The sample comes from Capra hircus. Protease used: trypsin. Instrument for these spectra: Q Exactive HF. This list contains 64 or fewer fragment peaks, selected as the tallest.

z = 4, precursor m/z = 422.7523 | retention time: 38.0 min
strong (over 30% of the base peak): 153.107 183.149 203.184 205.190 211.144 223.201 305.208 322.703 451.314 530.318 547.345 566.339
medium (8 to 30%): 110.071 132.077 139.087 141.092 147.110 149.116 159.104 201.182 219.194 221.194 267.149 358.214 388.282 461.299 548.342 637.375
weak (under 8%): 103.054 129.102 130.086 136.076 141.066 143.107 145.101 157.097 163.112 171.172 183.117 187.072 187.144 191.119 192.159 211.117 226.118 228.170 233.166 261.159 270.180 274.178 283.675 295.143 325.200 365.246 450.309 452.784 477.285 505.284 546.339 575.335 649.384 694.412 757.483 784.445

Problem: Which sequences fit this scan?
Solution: NK[iTRAQ8plex]PLFFADK[iTRAQ8plex]
How sure: 99%

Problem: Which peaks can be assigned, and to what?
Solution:
274.178  b2²⁺
283.675  y2²⁺
305.208  tag ion
322.703  b3²⁺
451.314  y1
452.784  b5²⁺
530.318  b2-NH3
547.345  b2
548.342  y2-H2O
566.339  y2
637.375  y3
757.483  b4
784.445  y4